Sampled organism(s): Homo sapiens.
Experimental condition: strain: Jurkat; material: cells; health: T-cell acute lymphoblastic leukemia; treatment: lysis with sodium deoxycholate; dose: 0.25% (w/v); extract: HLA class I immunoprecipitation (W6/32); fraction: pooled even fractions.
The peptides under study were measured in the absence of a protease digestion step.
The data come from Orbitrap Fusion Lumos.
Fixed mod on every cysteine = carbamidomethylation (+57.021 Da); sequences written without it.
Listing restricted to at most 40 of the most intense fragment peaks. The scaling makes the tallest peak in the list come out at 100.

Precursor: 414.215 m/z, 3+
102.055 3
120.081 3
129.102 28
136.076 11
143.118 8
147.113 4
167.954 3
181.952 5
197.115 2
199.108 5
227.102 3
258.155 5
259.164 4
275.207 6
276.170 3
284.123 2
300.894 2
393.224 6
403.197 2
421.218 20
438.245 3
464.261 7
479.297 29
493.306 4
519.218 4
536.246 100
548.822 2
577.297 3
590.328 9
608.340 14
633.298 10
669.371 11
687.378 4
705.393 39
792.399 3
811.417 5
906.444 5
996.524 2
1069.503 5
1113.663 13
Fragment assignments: {"E immonium": 102.055, "F immonium": 120.081, "y1-H2O": 129.102, "Y immonium": 136.076, "y1": 147.113, "PE-CO internal": 199.108, "PE internal": 227.102, "b2": 258.155, "y2": 275.207, "FK internal": 276.170, "PEG internal": 284.123, "a3": 393.224, "b3": 421.218, "y4": 479.297, "b4-NH3": 519.218, "b4": 536.246, "y5-H2O": 590.328, "y5": 608.340, "b5": 633.298, "y6-H2O": 687.378, "y6": 705.393}
First choice: RTYDPEGFKK
Est. probability: 0.99
Competing matches: none found
Mods: none; Chemical formula: C56H85N15O17; Intensity explained: 77%; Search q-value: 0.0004; Observed mass: 1239.623 Da; Residues whose order the peaks leave open: R1-T2, G7-F8